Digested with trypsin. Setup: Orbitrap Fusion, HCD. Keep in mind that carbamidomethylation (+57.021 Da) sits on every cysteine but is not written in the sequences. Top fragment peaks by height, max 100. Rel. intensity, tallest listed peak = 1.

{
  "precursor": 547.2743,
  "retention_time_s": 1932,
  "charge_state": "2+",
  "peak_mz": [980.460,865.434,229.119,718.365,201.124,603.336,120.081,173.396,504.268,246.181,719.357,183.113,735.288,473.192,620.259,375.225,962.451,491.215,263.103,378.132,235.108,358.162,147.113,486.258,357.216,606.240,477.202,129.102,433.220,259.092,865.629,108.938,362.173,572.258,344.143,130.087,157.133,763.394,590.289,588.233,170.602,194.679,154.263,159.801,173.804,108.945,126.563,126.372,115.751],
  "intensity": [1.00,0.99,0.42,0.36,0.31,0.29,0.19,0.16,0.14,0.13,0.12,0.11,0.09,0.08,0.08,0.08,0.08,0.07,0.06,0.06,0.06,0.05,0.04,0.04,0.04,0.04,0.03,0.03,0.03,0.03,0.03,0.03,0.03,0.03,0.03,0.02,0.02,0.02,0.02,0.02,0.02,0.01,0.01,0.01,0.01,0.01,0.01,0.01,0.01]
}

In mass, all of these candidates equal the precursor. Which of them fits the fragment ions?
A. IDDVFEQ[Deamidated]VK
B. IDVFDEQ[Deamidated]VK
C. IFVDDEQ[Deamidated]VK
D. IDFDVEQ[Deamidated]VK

Answer: D
Per candidate, the matched b and y ions number 10 for A, 9 for B, 6 for C and 12 for D.

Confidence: 0.99
Labelled peaks: {"147.113": "y1", "246.181": "y2", "375.225": "y3", "504.268": "y4", "603.336": "y5", "718.365": "y6", "865.434": "y7", "433.220": "y7++", "980.460": "y8", "229.119": "b2", "491.215": "b4", "590.289": "b5", "129.102": "y1-H2O", "130.087": "y1-NH3", "357.216": "y3-H2O", "486.258": "y4-H2O", "962.451": "y8-H2O", "201.124": "a2", "235.108": "int. DF-CO", "259.092": "int. EQ[Deamidated]", "263.103": "int. DF", "358.162": "int. VEQ[Deamidated]", "362.173": "int. FDV", "378.132": "int. DFD", "473.192": "int. DVEQ[Deamidated]", "477.202": "int. DFDV", "120.081": "immonium F"}